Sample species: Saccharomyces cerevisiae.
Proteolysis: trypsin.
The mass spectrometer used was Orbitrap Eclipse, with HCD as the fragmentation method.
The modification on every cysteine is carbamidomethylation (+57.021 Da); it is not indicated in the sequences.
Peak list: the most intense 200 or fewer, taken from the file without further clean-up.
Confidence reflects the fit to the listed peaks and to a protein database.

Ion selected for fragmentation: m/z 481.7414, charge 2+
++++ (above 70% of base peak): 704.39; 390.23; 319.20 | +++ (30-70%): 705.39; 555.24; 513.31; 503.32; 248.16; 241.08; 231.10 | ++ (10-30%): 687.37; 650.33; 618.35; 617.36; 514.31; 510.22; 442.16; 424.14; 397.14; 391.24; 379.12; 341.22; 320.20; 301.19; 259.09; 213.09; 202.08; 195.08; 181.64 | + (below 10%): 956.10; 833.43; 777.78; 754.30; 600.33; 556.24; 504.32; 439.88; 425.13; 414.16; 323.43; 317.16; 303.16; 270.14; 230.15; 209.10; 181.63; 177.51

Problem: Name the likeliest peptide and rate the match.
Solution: EESNLAATK
Reliability: confident, 99%

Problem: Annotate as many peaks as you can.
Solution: 202.08 SN internal, 230.15 y2-H2O, 231.10 a2, 241.08 b2-H2O, 248.16 y2, 259.09 b2, 301.19 y3-H2O, 319.20 y3, 320.20 y3 isotope, 390.23 y4, 391.24 y4 isotope, 442.16 b4-H2O, 503.32 y5, 504.32 y5 isotope, 555.24 b5-H2O, 600.33 y6-NH3, 617.36 y6, 687.37 y7-NH3, 704.39 y7, 705.39 y7 isotope, 833.43 y8

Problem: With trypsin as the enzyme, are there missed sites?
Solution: No, none.